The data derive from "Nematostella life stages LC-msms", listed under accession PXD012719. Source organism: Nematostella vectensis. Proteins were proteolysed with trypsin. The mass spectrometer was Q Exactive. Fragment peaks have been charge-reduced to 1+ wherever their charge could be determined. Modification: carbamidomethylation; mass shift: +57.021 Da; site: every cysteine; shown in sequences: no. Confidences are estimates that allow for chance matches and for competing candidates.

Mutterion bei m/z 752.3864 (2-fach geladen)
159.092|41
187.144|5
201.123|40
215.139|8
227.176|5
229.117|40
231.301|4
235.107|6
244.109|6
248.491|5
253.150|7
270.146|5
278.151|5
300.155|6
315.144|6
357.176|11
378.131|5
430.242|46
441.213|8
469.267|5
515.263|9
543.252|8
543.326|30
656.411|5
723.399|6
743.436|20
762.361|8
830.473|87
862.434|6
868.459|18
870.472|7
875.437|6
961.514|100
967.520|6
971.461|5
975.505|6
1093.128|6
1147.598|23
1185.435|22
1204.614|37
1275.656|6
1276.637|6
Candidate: DLAGWMSSILGPTR
Confidence: 0.99
Not ruled out: n/a
Precursor mass error: +2.1 ppm
Matched intensity: 76%
Bond coverage: 9 of 13
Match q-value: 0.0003
Protein's organism: Nematostella vectensis
Stretches of unproven order: D1-L2, G11-R14
Peak identities: 159.09 imm. W | 201.12 a(2) | 227.18 internal IL | 229.12 b(2) | 244.11 internal GW | 300.16 b(3) | 315.14 internal AGW | 357.18 b(4) | 430.24 y(4) | 515.26 a(5) | 543.25 b(5) | 543.33 y(5) | 656.41 y(6) | 743.44 y(7) | 830.47 y(8) | 961.51 y(9) | 1147.60 y(10) | 1204.61 y(11) | 1275.66 y(12)